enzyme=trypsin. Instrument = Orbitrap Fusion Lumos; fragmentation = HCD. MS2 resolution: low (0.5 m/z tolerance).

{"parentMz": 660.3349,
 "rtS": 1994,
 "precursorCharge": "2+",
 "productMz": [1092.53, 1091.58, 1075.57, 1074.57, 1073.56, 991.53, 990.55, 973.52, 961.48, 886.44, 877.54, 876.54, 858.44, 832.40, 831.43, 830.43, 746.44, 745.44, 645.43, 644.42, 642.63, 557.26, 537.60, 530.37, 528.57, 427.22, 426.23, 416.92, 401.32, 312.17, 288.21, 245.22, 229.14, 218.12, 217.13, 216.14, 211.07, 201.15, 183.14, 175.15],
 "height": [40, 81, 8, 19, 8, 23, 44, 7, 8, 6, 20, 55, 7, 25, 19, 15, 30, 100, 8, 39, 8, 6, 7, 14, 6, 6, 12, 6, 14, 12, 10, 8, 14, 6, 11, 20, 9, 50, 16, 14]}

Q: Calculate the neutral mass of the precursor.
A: With 1.00728 as the proton mass, (m/z − 1.00728) × 2 = 1318.655 Da.

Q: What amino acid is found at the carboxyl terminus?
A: The residue is arginine (R).

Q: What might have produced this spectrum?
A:
1) EVTNMTNELLR [very high]

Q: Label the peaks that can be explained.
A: {"175.15": "y1", "201.15": "a2", "211.07": "b2-H2O", "229.14": "b2", "288.21": "y2", "312.17": "b3-H2O", "401.32": "y3", "426.23": "b4-H2O", "530.37": "y4", "557.26": "b5-H2O", "644.42": "y5", "645.43": "y5 isotope", "745.44": "y6", "746.44": "y6 isotope", "858.44": "y7-H2O", "876.54": "y7", "877.54": "y7 isotope", "973.52": "y8-NH3", "990.55": "y8", "991.53": "y8 isotope", "1073.56": "y9-H2O", "1074.57": "y9-NH3", "1075.57": "y9-NH3 isotope", "1091.58": "y9", "1092.53": "y9 isotope"}

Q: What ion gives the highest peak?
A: The m/z 745.44 peak is y6, meaning the last 6 residues (TNELLR), charge 1+.

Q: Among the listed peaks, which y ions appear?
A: y1, y2, y3, y4, y5, y6, y7, y8 and y9.